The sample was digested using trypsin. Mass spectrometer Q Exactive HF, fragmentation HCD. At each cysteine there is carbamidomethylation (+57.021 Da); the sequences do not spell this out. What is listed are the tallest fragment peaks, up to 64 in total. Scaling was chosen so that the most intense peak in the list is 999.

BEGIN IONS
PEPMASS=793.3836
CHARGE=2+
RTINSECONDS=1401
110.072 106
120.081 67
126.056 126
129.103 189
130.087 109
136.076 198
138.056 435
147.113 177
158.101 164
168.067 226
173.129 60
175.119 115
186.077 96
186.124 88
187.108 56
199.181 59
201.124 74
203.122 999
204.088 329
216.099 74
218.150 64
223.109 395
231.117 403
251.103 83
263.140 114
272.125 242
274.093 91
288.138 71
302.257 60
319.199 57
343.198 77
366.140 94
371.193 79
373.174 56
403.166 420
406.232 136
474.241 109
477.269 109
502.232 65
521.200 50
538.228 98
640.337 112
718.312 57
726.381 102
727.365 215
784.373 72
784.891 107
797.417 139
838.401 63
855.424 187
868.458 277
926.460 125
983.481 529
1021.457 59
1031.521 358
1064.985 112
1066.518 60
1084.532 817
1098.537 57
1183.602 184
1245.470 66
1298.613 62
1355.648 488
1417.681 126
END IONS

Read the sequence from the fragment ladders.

Given a precursor m/z of 793.3836 and a charge of 2+, the neutral mass equals 1584.753 Da.

In the y series, reading runs from the C-terminus and begins at water plus a proton (19.018):
y1 147.113: +128.095 = K
y2 218.150: +71.037 = A
y3 319.199: +101.049 = T
y4 406.232: +87.033 = S
y5 477.269: +71.037 = A
y6 640.337: +163.068 = Y
y7 727.365: +87.028 = S
y8 855.424: +128.059 = Q
y9 926.460: +71.036 = A
y10 983.481: +57.021 = G
y11 1084.532: +101.051 = T
y12 1183.602: +99.070 = V
y14 1355.648: +172.046 = a gap that fits D + G (order open)
Subtract the last y ion from the whole peptide (MH+): 230.11 = a gap that fits M + V (order open)

b ladder, starting at 1.007 for a proton, read from the N-terminus:
b2 231.117: +230.110 = a gap that fits E + T, or M + V (order open)
b3 288.138: +57.021 = G
b4 403.166: +115.028 = D
b5 502.232: +99.066 = V

Together the steps give {230.110}GDVTGAQSYASTAK, with each open stretch written as its mass.

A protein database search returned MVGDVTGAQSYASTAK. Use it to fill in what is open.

230.110 Da is MV, whose residues add up to 230.109.
Total: 1584.745 Da calculated, 1584.753 Da from the precursor.

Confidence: 0.99
Identified fragments:
mz,ion
129.103,y1-H2O
130.087,y1-NH3
136.076,immonium Y
147.113,y1
201.124,y2-NH3
203.122,a2
216.099,int QS
218.150,y2
223.109,int SY-CO
231.117,b2
251.103,int SY
272.125,int VGD
288.138,b3
319.199,y3
371.193,int VGDV
373.174,int GDVT
403.166,b4
406.232,y4
474.241,a5
477.269,y5
502.232,b5
640.337,y6
727.365,y7
784.373,precursor-H2O^2
838.401,y8-NH3
855.424,y8
926.460,y9
983.481,y10
1066.518,y11-H2O
1084.532,y11
1183.602,y12
1355.648,y14